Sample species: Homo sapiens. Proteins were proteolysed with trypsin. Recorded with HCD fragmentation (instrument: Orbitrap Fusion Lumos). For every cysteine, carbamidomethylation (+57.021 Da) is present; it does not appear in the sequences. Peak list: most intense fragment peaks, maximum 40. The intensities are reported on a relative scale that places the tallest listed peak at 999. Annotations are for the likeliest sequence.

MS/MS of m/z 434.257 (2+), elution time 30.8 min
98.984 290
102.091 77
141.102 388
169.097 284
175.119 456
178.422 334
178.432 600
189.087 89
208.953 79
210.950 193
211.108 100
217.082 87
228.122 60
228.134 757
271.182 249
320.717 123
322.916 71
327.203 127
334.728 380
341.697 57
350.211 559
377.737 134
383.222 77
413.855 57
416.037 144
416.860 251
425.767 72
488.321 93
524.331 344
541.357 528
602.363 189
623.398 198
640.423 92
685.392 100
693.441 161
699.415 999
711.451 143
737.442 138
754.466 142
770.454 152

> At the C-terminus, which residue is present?
R (arginine).

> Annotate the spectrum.
175.119,y1
488.321,y4
602.363,y5
699.415,y6
350.211,y6(2+)
770.454,y7
169.097,b2
341.697,y6-NH3(2+)
141.102,a2

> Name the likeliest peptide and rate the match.
PAPNSLIR, probability 99%

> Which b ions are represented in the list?
b2.

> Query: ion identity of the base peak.
Peak m/z 699.415 -> y6: the last 6 residues (PNSLIR), charge 1+.

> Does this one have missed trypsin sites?
No missed cleavages.

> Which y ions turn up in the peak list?
y1, y4, y5, y6 and y7.